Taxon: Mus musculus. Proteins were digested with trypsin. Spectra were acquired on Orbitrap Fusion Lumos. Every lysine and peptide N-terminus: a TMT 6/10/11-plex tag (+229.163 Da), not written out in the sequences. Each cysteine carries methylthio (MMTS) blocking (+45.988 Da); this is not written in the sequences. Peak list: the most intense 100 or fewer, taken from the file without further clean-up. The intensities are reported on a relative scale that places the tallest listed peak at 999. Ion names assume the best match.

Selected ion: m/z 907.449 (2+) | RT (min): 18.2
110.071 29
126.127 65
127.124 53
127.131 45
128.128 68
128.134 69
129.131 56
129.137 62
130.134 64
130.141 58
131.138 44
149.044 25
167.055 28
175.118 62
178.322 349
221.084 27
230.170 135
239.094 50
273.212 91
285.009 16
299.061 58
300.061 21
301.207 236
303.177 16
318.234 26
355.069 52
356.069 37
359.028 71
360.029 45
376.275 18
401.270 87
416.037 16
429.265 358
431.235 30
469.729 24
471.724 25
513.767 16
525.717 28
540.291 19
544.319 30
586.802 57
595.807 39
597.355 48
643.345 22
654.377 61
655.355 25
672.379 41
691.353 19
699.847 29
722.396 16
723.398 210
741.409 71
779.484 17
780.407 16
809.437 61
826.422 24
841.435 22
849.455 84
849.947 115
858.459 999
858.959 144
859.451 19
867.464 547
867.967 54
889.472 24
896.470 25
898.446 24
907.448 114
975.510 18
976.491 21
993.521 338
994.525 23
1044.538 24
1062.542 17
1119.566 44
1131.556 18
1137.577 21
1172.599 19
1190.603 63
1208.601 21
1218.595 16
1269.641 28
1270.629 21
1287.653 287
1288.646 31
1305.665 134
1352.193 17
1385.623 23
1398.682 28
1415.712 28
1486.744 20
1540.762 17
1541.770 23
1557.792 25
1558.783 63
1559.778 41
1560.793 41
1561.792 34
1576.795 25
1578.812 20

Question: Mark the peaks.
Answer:
mz,ion
110.07,H immonium
126.13,reporter
127.12,reporter
127.13,reporter
128.13,reporter
128.13,reporter
129.13,reporter
129.14,reporter
130.13,reporter
130.14,reporter
131.14,reporter
175.12,y_1
230.17,whole tag
273.21,a_1
301.21,b_1
303.18,y_2
401.27,a_2
429.27,b_2
431.24,y_3
544.32,y_4
586.80,b_10-H3PO4(2+)
595.81,y_11-H3PO4(2+)
597.36,b_4
643.35,b_11-H3PO4(2+)
654.38,b_5
655.36,y_5-NH3
672.38,y_5
691.35,int PSHQIQ
723.40,b_6-H3PO4
809.44,y_6
858.46,p-H3PO4(2+)
858.96,p-H3PO4(2+) iso1
896.47,y_7
898.45,p-H2O(2+)
907.45,p(2+)
975.51,y_8-H2O
976.49,y_8-NH3
993.52,y_8
994.53,y_8 iso1
1044.54,b_9-H3PO4
1062.54,y_9-H3PO4
1119.57,y_10-H3PO4
1172.60,b_10-H3PO4
1190.60,y_11-H3PO4
1287.65,y_12-H3PO4
1288.65,y_12-H3PO4 iso1
1385.62,y_12
1415.71,y_13-H3PO4

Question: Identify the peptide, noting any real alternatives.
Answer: AQPAGS[+79.9663]PSHQIQQR - 0.99

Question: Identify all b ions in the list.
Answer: b1, b2, b4 and b5.